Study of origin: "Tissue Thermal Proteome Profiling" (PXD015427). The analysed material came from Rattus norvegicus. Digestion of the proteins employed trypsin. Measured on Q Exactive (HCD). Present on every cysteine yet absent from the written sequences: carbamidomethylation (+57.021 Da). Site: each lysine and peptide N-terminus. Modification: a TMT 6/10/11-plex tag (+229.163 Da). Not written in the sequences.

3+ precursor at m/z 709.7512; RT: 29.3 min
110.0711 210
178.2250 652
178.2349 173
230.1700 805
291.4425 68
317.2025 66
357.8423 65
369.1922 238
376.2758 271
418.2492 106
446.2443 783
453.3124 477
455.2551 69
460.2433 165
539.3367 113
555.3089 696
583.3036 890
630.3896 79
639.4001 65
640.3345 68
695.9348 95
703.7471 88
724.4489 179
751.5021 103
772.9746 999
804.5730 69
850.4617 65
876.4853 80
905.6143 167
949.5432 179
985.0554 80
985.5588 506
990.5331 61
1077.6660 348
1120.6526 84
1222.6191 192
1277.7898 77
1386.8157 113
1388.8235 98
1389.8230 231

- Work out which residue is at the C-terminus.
  That is lysine (K).

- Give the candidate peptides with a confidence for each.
  SEHPGLSIGDTAKK
Match probability: 0.99

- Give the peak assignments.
  110.0711 (Imm-H), 230.1700 (whole tag), 317.2025 (b1), 369.1922 (b5++), 376.2758 (y1), 418.2492 (a2), 446.2443 (b2), 453.3124 (y4++), 460.2433 (b7-H2O++), 539.3367 (y6++), 555.3089 (a3), 583.3036 (b3), 630.3896 (y8-H2O++), 639.4001 (y8++), 695.9348 (y9++), 703.7471 (prec-H2O+++), 724.4489 (y10++), 772.9746 (y11++), 804.5730 (y3), 850.4617 (b6), 876.4853 (b13++), 905.6143 (y4), 1077.6660 (y6), 1222.6191 (b10), 1277.7898 (y8)